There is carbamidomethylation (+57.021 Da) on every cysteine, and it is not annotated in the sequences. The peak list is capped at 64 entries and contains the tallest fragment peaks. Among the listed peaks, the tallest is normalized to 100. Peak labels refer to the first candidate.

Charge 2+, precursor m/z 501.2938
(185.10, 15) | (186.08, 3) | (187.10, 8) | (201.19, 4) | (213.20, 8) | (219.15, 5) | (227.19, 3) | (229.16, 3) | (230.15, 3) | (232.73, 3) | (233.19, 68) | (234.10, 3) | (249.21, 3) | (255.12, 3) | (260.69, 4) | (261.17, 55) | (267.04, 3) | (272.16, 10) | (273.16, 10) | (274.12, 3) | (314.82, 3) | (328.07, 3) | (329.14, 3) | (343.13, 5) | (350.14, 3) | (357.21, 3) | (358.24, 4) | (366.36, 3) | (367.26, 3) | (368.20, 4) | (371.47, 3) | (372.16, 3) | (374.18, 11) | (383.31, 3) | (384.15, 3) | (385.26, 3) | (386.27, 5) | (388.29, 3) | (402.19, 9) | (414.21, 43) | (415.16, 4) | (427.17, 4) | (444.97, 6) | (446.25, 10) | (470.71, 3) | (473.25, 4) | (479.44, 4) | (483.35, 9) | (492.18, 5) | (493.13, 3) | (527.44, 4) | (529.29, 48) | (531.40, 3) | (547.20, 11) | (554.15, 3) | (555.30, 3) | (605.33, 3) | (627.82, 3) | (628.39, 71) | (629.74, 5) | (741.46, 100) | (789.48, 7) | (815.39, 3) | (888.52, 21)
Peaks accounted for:
187.10 → y2+ +PA
343.13 → y3+ +R
414.21 → y4+ +A
529.29 → y5+ +D
628.39 → y6+ +V
741.46 → y7+ +I
888.52 → y8+ +F
261.17 → b2+ +LF
374.18 → b3+ +I
473.25 → b4+ +V
815.39 → b7+ +DAR
233.19 → a2+
415.16 → y4+ M+1
Ranked matches:
1. LFIVDARPA	almost certain
Modified residues: none
Calculated mass: 1000.5706 Da
Precursor error: +2.5 ppm
Explained intensity: 66%
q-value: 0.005
Peptide ends: one end was not made by the enzyme
Stretches of unproven order: P8-A9

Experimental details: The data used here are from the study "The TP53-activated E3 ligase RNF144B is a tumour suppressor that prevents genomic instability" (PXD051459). Sample from Mus musculus. Sample details: material: oncogene-expressing (E1A, HRas G12V) mouse embryonic fibroblasts; genotype: Rnf144b knockdown (shRNA); medium: DMEM with 10% FBS. Proteins were cut into peptides with trypsin. Fragmentation: HCD; instrument: Orbitrap Eclipse. Fragments were measured at unit resolution, so match them within 0.5 m/z.